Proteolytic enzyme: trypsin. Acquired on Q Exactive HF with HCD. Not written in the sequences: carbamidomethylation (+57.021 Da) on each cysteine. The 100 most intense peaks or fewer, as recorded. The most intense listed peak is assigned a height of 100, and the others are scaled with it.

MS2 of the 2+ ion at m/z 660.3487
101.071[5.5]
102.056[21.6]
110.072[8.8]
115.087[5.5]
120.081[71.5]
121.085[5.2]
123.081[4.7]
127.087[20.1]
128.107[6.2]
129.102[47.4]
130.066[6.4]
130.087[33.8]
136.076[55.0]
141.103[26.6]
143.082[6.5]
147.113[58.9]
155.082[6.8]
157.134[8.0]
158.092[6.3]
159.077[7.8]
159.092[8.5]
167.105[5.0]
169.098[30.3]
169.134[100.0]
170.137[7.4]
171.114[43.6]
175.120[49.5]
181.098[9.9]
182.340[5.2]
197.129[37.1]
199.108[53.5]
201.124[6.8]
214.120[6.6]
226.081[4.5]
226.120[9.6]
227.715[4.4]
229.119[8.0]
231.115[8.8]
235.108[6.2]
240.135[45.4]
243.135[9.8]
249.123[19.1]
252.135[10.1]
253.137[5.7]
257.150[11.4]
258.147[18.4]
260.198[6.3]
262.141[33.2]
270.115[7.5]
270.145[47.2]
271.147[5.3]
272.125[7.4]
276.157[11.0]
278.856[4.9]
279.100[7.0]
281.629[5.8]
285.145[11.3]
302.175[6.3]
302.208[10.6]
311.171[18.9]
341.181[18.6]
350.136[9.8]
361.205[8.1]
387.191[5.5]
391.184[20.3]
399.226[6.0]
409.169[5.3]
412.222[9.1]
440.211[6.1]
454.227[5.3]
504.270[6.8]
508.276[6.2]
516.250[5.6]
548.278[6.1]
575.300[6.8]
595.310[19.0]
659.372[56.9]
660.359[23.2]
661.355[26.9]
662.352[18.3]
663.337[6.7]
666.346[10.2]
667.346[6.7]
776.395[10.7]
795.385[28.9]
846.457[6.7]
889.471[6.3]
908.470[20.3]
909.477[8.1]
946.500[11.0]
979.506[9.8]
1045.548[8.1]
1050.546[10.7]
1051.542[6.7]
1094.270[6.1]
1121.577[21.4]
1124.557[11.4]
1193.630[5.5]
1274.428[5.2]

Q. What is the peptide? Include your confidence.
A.
1) TPAAAIEASFVDK (99%)

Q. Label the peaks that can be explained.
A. 147.113 y1, 262.141 y2, 361.205 y3, 508.276 y4, 595.310 y5, 666.346 y6, 795.385 y7, 908.470 y8, 979.506 y9, 1050.546 y10, 1121.577 y11, 199.108 b2, 270.145 b3, 341.181 b4, 412.222 b5, 129.102 y1-H2O, 130.087 y1-NH3, 181.098 b2-H2O, 252.135 b3-H2O, 171.114 a2, 214.120 int AAA, 240.135 int PAA, 311.171 int PAAA, 102.056 imm(E), 120.081 imm(F), 121.085 imm(F) 13C, 271.147 b3 13C, 667.346 y6 13C, 909.477 y8 13C, 1051.542 y10 13C

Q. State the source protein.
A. Small ribosomal subunit protein uS17 N-terminal domain-containing protein (PHATRDRAFT_28562, B7G2U6), residues 53 to 65.

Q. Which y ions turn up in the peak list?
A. y1, y2, y3, y4, y5, y6, y7, y8, y9, y10 and y11.

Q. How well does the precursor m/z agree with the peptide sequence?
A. Calc. m/z 660.3457, error +4.5 ppm.

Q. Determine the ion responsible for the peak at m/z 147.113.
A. At m/z 147.113 the ion is y1, which denotes the last residue (K), charge 1+.